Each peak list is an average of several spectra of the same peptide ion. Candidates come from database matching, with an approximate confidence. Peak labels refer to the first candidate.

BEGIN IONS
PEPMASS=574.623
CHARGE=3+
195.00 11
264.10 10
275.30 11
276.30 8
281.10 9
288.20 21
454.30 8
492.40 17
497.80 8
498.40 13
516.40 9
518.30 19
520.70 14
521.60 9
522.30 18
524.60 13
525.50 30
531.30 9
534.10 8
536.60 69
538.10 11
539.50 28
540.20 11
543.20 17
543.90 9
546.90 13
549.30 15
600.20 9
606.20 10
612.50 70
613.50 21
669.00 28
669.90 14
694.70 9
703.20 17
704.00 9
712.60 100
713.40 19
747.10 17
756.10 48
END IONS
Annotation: 275.30 y2 +KK | 518.30 y10 2+ | 612.50 y12 2+ +TS | 669.00 y13 2+ +L | 712.60 y14 2+ +S | 756.10 y15 2+ +S | 536.60 y16 3+ +P | 600.20 b6 | 281.10 b3-H2O
Best hit: NPSSLTSPSSSTSVDKK (0.99)
Modifications: none | Chemical formula: C70H120N20O30 | Bonds covered: 8 of 16 | Protein match: Pyruvyl transferase 1 (pvg1, Q9UT27) | Organism: Schizosaccharomyces pombe | Order not shown by the fragments: P8-D15

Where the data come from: The sample was obtained from Schizosaccharomyces pombe. Fragmentation technique: CID. Fragment m/z values are accurate only to about 0.5.